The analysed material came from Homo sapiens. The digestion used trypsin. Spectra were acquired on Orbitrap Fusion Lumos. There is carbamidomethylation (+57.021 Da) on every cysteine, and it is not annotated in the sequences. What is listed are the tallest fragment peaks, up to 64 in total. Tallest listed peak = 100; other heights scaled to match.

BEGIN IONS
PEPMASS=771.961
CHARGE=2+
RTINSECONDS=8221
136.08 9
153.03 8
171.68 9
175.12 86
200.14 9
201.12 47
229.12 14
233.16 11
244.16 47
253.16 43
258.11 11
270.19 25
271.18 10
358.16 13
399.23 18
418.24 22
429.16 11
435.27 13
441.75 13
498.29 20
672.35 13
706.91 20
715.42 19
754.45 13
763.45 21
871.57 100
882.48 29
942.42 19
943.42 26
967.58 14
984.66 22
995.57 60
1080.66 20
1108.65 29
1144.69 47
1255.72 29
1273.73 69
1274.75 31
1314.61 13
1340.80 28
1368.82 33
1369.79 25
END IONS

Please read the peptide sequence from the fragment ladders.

The precursor, m/z 771.961 with charge state 2+, has neutral mass 1541.907 Da.

y ions read from the C-terminal end; the starting point is water plus a proton (19.018):
y1 175.12: +156.10 = R
y3 435.27: +260.15 = a gap that may be F + L/I (this step gives no order)
y? 871.57: +436.30 = a gap (residues unknown)
y? 984.66: +113.09 = L/I
y? 1144.69: +160.03 = C(+57.02)
y? 1273.73: +129.04 = E
Step from the final y ion to the whole peptide (MH+): 269.18 = a gap that may be L/I + R (this step gives no order)

b ions in order from the N-terminus, measured from a proton (1.007):
b2 270.19: +269.18 = a gap that may be L/I + R (this step gives no order)
b3 399.23: +129.04 = E
b5 672.35: +273.12 = a gap that may be C(+57.02) + L/I, or S + W (this step gives no order)
b7 882.48: +210.13 = a gap that may be L/I + P (this step gives no order)
b8 995.57: +113.09 = L/I
b9 1108.65: +113.08 = L/I
b10 1255.72: +147.07 = F
b11 1368.82: +113.10 = L/I
Last b ion to MH+ minus water: 156.08 = R

Sequence with mass gaps: [269.18 Da]ECL[210.13 Da]LLFLR. L stands for leucine or isoleucine, which have the same mass.

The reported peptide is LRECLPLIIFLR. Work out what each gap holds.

The gap of 269.18 is LR, calculated 269.185.
The gap of 210.13 is PL, calculated 210.137.
Whole peptide: calculated 1541.912 Da, measured 1541.907.

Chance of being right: 0.99
Assigned peaks:
m/z 175.12: y(1)
m/z 435.27: y(3)
m/z 871.57: y(7)
m/z 984.66: y(8)
m/z 1144.69: y(9)
m/z 1273.73: y(10)
m/z 715.42: y(11)++
m/z 270.19: b(2)
m/z 399.23: b(3)
m/z 672.35: b(5)
m/z 882.48: b(7)
m/z 441.75: b(7)++
m/z 995.57: b(8)
m/z 498.29: b(8)++
m/z 1108.65: b(9)
m/z 1255.72: b(10)
m/z 1368.82: b(11)
m/z 271.18: y(2)-NH3
m/z 418.24: y(3)-NH3
m/z 706.91: y(11)-NH3++
m/z 253.16: b(2)-NH3
m/z 1080.66: a(9)
m/z 1340.80: a(11)
m/z 763.45: prec-NH3++